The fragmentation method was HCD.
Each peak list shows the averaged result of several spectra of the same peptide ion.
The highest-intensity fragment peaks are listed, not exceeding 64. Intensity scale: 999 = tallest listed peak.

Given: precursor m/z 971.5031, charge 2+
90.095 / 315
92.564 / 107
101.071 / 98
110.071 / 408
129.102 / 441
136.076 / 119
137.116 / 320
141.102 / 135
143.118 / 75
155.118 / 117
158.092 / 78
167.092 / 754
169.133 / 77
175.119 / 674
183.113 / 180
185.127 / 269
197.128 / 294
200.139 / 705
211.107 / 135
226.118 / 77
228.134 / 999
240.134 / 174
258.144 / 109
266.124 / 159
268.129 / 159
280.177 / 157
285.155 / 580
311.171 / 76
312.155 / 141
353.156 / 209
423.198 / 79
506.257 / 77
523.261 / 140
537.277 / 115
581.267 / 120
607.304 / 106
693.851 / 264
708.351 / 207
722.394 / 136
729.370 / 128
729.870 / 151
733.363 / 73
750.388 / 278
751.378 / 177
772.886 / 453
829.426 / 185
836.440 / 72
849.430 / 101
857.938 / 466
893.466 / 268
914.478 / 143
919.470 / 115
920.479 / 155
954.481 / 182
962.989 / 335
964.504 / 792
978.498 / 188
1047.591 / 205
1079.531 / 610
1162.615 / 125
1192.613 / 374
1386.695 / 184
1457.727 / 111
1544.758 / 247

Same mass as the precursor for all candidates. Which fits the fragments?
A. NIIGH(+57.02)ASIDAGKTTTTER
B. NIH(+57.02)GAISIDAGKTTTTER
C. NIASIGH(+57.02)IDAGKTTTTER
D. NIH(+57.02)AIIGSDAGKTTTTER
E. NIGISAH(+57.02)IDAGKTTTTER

NIGISAH(+57.02)IDAGKTTTTER, listed as E.

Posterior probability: 99%
Peak labels:
- 175.12: y1+
- 506.26: y4+
- 607.30: y5+
- 708.35: y6+
- 836.44: y7+
- 893.47: y8+
- 964.50: y9+
- 1079.53: y10+
- 1192.61: y11+
- 1386.70: y12+
- 693.85: y12++
- 1457.73: y13+
- 729.37: y13++
- 1544.76: y14+
- 772.89: y14++
- 829.43: y15++
- 857.94: y16++
- 914.48: y17++
- 228.13: b2+
- 285.16: b3+
- 750.39: b7+
- 978.50: b9+
- 158.09: y1-NH3+
- 849.43: y16-NH3++
- 211.11: b2-NH3+
- 268.13: b3-NH3+
- 733.36: b7-NH3+
- 200.14: a2+
- 722.39: a7+
- 962.99: parent-NH3++
- 240.13: GIS-H2O internal
- 258.14: GIS internal
- 266.12: AH(+57.02) internal
- 353.16: SAH(+57.02) internal
- 423.20: H(+57.02)ID internal
- 110.07: H immonium
- 729.87: y13++ iso1